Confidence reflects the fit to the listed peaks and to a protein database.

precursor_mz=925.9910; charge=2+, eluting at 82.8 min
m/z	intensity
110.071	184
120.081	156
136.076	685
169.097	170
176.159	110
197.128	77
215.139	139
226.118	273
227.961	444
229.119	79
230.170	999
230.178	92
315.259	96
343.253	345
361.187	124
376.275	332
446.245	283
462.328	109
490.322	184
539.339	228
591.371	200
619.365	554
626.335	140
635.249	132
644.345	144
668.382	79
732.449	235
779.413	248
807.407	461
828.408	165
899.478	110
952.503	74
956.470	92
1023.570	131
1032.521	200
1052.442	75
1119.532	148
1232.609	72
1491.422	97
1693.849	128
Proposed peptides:
- [TMT6plex]-LFEIYQC[Carbamidomethyl]EYK[TMT6plex], probability 0.99
Modified residues: a TMT 6/10/11-plex tag on the N-terminus, carbamidomethylation on C7 and a TMT 6/10/11-plex tag on K10
Mass error: -0.8 ppm
Backbone bonds with an ion: 9 of 9
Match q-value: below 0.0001
Matched peaks: y1 +K[TMT6plex] 376.275, y2 +Y 539.339, y3 +E 668.382, y4 +C[Carbamidomethyl] 828.408, y5 +Q 956.470, y6 +Y 1119.532, y7 +I 1232.609, b1 +[TMT6plex]-L 343.253, b2 +F 490.322, b3 +E 619.365, b4 +I 732.449, b6 +YQ 1023.570, a1 315.259, a2 462.328, a3 591.371, Imm-F 120.081, Imm-Y 136.076, whole tag 230.170

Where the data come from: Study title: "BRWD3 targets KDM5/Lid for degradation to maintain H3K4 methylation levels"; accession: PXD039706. Organism: Drosophila melanogaster. Peptides were generated by digestion with trypsin. Instrument used: Orbitrap Fusion. Fragmentation used: HCD.